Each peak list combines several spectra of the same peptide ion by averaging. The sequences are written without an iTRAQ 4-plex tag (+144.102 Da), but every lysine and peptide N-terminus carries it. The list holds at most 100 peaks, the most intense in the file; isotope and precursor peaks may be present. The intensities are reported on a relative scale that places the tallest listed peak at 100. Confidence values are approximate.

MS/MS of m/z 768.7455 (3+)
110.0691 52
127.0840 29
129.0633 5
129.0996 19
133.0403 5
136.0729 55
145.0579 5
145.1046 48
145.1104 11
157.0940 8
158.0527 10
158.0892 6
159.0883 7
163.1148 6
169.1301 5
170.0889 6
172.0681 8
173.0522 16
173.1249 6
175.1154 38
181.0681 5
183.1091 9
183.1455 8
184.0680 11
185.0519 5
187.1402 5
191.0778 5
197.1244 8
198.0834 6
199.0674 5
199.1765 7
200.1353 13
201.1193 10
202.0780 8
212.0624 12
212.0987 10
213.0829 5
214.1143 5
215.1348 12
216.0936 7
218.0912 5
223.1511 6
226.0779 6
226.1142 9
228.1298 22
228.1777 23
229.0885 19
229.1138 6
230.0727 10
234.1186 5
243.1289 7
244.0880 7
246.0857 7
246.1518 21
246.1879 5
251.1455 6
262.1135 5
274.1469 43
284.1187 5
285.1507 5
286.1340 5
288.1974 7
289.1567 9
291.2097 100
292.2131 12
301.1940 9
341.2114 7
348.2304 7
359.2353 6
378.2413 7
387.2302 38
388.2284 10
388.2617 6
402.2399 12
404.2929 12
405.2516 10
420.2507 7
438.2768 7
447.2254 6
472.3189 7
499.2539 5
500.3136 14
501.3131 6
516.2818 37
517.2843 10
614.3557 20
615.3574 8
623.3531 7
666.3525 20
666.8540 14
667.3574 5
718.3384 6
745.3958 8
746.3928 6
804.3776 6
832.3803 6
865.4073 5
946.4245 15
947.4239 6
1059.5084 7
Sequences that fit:
* ELINMIDKINNSDNNIR (99%)
Calculated mass: 2303.2147 Da
Intensity explained: 36%
Backbone bonds with an ion: 14 of 16
Peak annotations: 145.1046 intact tag | 158.0892 y1-NH3 | 175.1154 y1 | 246.1518 a1 | 274.1469 b1 | 288.1974 y2 | 341.2114 internal LIN | 359.2353 a2 | 387.2302 b2 | 388.2284 b2 isotope | 402.2399 y3 | 472.3189 a3 | 499.2539 y4-NH3 | 500.3136 b3 | 501.3131 internal IDK | 516.2818 y4 | 517.2843 y4 isotope | 614.3557 b4 | 615.3574 internal DKIN | 623.3531 b8++ | 666.3525 y10++ | 666.8540 y10++ isotope | 667.3574 y10++ 2nd isotope | 718.3384 y6 | 745.3958 b5 | 746.3928 b5 isotope | 832.3803 y7 | 946.4245 y8 | 947.4239 y8 isotope | 1059.5084 y9

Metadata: Species sampled: Plasmodium falciparum. Fragmentation: HCD.